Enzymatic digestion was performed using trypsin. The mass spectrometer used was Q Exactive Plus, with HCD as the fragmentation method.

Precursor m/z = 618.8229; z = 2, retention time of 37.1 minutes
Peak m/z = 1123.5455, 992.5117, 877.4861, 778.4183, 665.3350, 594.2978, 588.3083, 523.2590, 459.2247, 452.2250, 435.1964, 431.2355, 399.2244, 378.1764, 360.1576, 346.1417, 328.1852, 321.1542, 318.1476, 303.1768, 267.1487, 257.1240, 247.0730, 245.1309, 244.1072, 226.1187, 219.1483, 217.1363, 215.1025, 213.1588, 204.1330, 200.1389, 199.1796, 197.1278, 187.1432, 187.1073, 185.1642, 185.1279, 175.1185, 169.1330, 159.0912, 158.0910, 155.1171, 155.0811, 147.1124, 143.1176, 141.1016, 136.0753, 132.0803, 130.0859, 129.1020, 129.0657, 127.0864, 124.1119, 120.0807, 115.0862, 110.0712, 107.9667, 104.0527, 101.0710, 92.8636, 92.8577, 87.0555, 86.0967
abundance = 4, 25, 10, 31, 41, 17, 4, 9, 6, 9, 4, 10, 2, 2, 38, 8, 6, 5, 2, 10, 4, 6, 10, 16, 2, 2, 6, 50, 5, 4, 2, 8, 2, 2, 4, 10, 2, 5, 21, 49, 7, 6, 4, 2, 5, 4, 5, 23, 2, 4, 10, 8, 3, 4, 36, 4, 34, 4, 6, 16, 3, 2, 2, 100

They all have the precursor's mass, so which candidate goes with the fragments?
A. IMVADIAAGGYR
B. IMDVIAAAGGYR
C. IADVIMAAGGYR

B, i.e. IMDVIAAAGGYR.

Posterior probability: 99%
Interpreted peaks: imm. L/I 86.0967, internal-AG-28 101.0710, imm. M 104.0527, internal-AG 129.0657, imm. Y 136.0753, y1-17 158.0910, y1 175.1185, internal-IA 185.1279, internal-VI-28 185.1642, internal-DV-28 187.1073, internal-VI 213.1588, internal-DV 215.1025, a2 217.1363, b2 245.1309, internal-MD 247.0730, internal-AAGG 257.1240, y2-17 321.1542, internal-DVI 328.1852, internal-MDV 346.1417, b3 360.1576, y3-17 378.1764, internal-DVIA 399.2244, y4-17 435.1964, y4 452.2250, b4 459.2247, y5 523.2590, y6 594.2978, y7 665.3350, y8 778.4183, y9 877.4861, y10 992.5117, y11 1123.5455